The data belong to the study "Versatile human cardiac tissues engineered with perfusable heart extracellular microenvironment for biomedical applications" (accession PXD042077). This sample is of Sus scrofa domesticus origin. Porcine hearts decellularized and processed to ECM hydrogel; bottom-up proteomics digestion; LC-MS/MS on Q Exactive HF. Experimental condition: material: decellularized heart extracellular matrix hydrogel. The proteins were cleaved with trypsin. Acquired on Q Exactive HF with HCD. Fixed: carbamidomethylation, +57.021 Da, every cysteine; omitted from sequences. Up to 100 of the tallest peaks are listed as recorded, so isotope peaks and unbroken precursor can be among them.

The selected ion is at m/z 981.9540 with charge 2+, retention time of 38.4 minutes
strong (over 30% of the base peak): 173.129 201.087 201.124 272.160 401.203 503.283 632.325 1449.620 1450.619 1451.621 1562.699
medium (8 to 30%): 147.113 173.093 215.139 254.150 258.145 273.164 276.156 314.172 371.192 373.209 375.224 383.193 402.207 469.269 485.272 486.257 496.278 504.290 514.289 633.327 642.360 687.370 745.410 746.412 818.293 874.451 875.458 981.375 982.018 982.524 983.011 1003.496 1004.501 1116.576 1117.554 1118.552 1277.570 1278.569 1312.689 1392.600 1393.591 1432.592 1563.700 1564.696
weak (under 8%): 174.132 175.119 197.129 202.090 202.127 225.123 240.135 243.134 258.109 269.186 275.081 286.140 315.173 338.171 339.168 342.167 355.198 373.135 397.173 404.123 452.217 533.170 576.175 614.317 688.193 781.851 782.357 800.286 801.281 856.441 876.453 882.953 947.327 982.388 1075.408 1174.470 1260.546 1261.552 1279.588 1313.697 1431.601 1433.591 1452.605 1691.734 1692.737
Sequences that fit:
  SLAELGDCNEELEQVEK [very high, 99%]
Mods: only the fixed ones; Elemental formula: C80H131N21O34S; Precursor mass error: +2.4 ppm; Bonds covered: 14 of 16; Order taken from the database: S1-L2, C8-N9
Peak annotations: 147.113 = y1, 276.156 = y2, 375.224 = y3, 503.283 = y4, 632.325 = y5, 745.410 = y6, 874.451 = y7, 1003.496 = y8, 1277.570 = y10, 1392.600 = y11, 1449.620 = y12, 1562.699 = y13, 781.851 = y13++, 1691.734 = y14, 201.124 = b2, 272.160 = b3, 401.203 = b4, 514.289 = b5, 258.145 = y2-H2O, 485.272 = y4-H2O, 486.257 = y4-NH3, 614.317 = y5-H2O, 856.441 = y7-H2O, 1260.546 = y10-NH3, 1431.601 = y12-H2O, 1432.592 = y12-NH3, 254.150 = b3-H2O, 383.193 = b4-H2O, 496.278 = b5-H2O, 173.129 = a2, 373.209 = a4, 173.093 = internal AE-CO, 201.087 = internal AE, 215.139 = internal EL-CO, 225.123 = internal EL-H2O, 243.134 = internal EL, 258.109 = internal EQ, 275.081 = internal CN, 286.140 = internal LGD, 314.172 = internal LAE, 371.192 = internal LEQ, 373.135 = internal NEE, 404.123 = internal CNE, 533.170 = internal CNEE, 174.132 = a2 M+1, 202.090 = internal AE M+1, 202.127 = b2 M+1, 273.164 = b3 M+1, 315.173 = internal LAE M+1, 402.207 = b4 M+1, 504.290 = y4 M+1, 633.327 = y5 M+1, 746.412 = y6 M+1, 782.357 = y13++ M+1, 875.458 = y7 M+1, 876.453 = y7 M+2, 1004.501 = y8 M+1, 1261.552 = y10-NH3 M+1, 1278.569 = y10 M+1, 1393.591 = y11 M+1, 1433.591 = y12-NH3 M+1, 1450.619 = y12 M+1, 1451.621 = y12 M+2, 1563.700 = y13 M+1, 1564.696 = y13 M+2, 1692.737 = y14 M+1